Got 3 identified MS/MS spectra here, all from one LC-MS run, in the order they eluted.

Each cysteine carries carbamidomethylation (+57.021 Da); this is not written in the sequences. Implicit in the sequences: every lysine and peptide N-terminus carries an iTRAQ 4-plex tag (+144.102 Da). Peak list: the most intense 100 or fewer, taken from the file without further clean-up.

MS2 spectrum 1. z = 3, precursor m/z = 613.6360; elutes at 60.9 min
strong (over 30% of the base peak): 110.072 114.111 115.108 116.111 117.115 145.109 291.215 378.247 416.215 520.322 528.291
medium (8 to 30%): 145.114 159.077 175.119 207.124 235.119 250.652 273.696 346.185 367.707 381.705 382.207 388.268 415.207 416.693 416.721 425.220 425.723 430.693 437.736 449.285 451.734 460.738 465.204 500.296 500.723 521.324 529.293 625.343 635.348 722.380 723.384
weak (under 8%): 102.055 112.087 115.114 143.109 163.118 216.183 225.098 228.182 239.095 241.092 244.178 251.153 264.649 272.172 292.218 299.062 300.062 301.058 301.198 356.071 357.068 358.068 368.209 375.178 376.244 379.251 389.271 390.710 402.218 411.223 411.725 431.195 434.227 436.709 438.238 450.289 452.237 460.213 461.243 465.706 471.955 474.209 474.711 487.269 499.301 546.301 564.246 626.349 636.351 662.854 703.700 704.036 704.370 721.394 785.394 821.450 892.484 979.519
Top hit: SNSLPHS(+79.97)AVSN(+0.98)AASK, probability 90%
Mods: phosphorylation on S7 and deamidation on N11
Fragment annotation: y1+ at 291.215, y2+ at 378.247, y3+ at 449.285, y4+ at 520.322, y5+ at 635.348, y6+ at 722.380, y7+ at 821.450, y8+ at 892.484, b2+ at 346.185, b4+ at 546.301, b6++ at 390.710, b7++ at 474.209, y6-H2O+ at 704.370, b3-H2O+ at 415.207, b4-H2O+ at 528.291, b5-H2O+ at 625.343, b6-H2O++ at 381.705, b7-H3PO4++ at 425.220, b7-H2O++ at 465.204, b8-H3PO4++ at 460.738, b8-H2O++ at 500.723, internal-AS at 159.077, internal-PH-CO at 207.124, internal-PH at 235.119, immonium H at 110.072, whole tag at 145.109, reporter at 114.111, reporter at 115.108, reporter at 115.114, reporter at 116.111, reporter at 117.115, y1+ 13C at 292.218, y2+ 13C at 379.251, b6-H2O++ 13C at 382.207, b7-H3PO4++ 13C at 425.723, y3+ 13C at 450.289, b8-H3PO4++ 13C at 461.243, b7-H2O++ 13C at 465.706, b7++ 13C at 474.711, y4+ 13C at 521.324, b4-H2O+ 13C at 529.293, b5-H2O+ 13C at 626.349, y5+ 13C at 636.351, y6+ 13C at 723.384

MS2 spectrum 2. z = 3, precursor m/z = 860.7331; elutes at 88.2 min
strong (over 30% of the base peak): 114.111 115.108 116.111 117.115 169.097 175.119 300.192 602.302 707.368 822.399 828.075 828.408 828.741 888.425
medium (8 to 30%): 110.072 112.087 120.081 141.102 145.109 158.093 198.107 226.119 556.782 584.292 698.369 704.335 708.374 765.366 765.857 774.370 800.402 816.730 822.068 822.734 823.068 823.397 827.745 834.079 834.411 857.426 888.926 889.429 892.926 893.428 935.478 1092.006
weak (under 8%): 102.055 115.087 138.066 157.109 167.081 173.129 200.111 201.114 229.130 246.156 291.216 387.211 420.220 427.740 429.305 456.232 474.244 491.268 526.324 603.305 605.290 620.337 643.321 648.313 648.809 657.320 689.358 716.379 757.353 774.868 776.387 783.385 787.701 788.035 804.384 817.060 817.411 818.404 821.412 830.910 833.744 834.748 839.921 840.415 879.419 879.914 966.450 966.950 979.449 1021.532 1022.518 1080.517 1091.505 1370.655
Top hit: RGVSGDREENS(+79.97)FSLN(+0.98)SSISSAR, probability 90%
Mods: phosphorylation on S11 and deamidation on N15
Fragment annotation: y1+ at 175.119, y2+ at 246.156, y4+ at 420.220, y6+ at 620.337, y7+ at 707.368, y8+ at 822.399, y9+ at 935.478, y10+ at 1022.518, b6+ at 716.379, y1-H2O+ at 157.109, y1-NH3+ at 158.093, y2-NH3+ at 229.130, y7-H2O+ at 689.358, y8-H2O+ at 804.384, y21-H3PO4++ at 1091.505, b4-H2O+ at 526.324, b6-H2O+ at 698.369, b7-H2O++ at 427.740, b9-H2O++ at 556.782, b11-H3PO4++ at 657.320, b13-H3PO4++ at 774.370, b14-H3PO4++ at 830.910, b15-H3PO4++ at 888.425, a3+ at 429.305, prec-H3PO4+++ at 828.075, immonium E at 102.055, immonium R-NH3 at 112.087, immonium F at 120.081, whole tag at 145.109, reporter at 114.111, reporter at 115.108, reporter at 116.111, reporter at 117.115, y7+ 13C at 708.374, b13-H3PO4++ 13C at 774.868, y8+ 13C at 823.397, prec-H3PO4+++ 13C at 828.408, prec-H3PO4+++ 13C2 at 828.741, b15-H3PO4++ 13C at 888.926, b15-H3PO4++ 13C2 at 889.429, y21-H3PO4++ 13C at 1092.006

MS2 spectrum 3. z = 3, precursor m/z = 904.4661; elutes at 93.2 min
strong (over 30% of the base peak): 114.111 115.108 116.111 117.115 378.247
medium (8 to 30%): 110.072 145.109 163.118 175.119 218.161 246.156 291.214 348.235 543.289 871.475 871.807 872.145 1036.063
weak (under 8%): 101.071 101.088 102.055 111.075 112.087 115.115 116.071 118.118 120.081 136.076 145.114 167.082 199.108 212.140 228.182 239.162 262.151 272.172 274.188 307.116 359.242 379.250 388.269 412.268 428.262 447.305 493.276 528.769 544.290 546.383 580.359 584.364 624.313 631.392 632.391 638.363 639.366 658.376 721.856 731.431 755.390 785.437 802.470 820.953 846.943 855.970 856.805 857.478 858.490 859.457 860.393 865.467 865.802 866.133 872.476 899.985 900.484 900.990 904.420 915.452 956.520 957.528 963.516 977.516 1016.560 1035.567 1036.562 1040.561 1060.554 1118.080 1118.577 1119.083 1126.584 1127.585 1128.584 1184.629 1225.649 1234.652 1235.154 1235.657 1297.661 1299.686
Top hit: TIS(+79.97)DGTISAAKQESGKMDSK via the M+1 peak, probability 95%
Mods: phosphorylation on S3
Fragment annotation: y1+ at 291.214, y2+ at 378.247, y3+ at 493.276, y4+ at 624.313, y7+ at 1040.561, y9+ at 1297.661, y10++ at 785.437, y11++ at 820.953, y13++ at 899.985, y14++ at 956.520, y16++ at 1035.567, b1+ at 246.156, b2+ at 359.242, y1-NH3+ at 274.188, y18-H3PO4++ at 1127.585, b3-H3PO4+ at 428.262, b4-H3PO4+ at 543.289, b11-H3PO4++ at 658.376, b18-H3PO4++ at 1118.080, a1+ at 218.161, prec-H3PO4+++ at 871.475, immonium Q at 101.071, immonium E at 102.055, whole tag at 145.109, reporter at 114.111, reporter at 115.108, reporter at 115.115, reporter at 116.111, reporter at 117.115, reporter 13C at 118.118, y2+ 13C at 379.250, b4-H3PO4+ 13C at 544.290, prec-H3PO4+++ 13C at 871.807, prec-H3PO4+++ 13C2 at 872.145, prec-H3PO4+++ 13C3 at 872.476, y13++ 13C at 900.484, y13++ 13C2 at 900.990, y16++ 13C at 1036.063, y16++ 13C2 at 1036.562, b18-H3PO4++ 13C at 1118.577, b18-H3PO4++ 13C2 at 1119.083

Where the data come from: The sample under study is from Mus musculus. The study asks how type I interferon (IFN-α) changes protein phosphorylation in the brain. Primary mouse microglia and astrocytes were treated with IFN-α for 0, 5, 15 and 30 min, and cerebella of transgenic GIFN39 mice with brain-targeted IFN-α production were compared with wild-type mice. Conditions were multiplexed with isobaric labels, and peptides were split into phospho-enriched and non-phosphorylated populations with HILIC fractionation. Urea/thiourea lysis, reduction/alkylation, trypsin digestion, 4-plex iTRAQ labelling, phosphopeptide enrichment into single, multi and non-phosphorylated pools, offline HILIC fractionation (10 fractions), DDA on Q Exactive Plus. Recorded for this sample: material: primary astrocytes; extract: singly phosphorylated peptides; fraction: 2. The protein sample was treated with trypsin for digestion.